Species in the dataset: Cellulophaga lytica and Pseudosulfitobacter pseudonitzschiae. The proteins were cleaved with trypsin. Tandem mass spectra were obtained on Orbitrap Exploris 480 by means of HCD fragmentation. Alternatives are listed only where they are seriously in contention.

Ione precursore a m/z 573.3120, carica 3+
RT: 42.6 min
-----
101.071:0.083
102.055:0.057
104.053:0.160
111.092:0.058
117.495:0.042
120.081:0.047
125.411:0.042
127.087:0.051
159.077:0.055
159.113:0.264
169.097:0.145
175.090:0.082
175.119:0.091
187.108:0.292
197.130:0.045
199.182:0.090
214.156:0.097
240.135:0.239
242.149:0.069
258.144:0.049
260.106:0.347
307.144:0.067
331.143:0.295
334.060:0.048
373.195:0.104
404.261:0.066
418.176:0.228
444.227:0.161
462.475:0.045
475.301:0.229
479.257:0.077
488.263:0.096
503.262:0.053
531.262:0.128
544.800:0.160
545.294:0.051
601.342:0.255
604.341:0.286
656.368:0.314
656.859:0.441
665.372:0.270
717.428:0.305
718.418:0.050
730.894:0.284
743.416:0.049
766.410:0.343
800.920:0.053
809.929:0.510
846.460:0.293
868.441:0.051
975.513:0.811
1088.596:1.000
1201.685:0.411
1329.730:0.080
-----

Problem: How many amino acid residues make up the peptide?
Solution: 15 residues.

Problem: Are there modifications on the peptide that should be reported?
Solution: No, nothing to report.

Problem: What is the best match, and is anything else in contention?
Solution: VSAMQIIEELEATKR, 0.99

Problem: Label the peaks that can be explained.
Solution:
immonium Q: 101.071
immonium E: 102.055
immonium M: 104.053
int(SA): 159.077
a2: 159.113
b2-H2O: 169.097
y1: 175.119
b2: 187.108
int(QI-CO): 214.156
b3-H2O: 240.135
int(QI): 242.149
b3: 258.144
int(MQ): 260.106
int(AMQ): 331.143
y3: 404.261
int(SAMQ): 418.176
int(AMQI): 444.227
y4: 475.301
y8-H2O²⁺: 479.257
y8²⁺: 488.263
y9²⁺: 544.800
y10²⁺: 601.342
y5: 604.341
y11-H2O²⁺: 656.368
y11-NH3²⁺: 656.859
y11²⁺: 665.372
y6: 717.428
y12²⁺: 730.894
b7: 743.416
y13²⁺: 766.410
y14-H2O²⁺: 800.920
y14²⁺: 809.929
y7: 846.460
y8: 975.513
y9: 1088.596
y10: 1201.685
y11: 1329.730

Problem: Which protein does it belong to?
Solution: Anthranilate synthase (Celly_3018, F0RCV3, Cellulophaga lytica), residues 349 to 363.

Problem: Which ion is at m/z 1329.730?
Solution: The ion observed at m/z 1329.730 is y11. It represents the last 11 residues (QIIEELEATKR), charge 1+.

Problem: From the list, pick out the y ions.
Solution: y1, y3, y4, y5, y6, y7, y8, y9, y10, y11, y12, y13 and y14.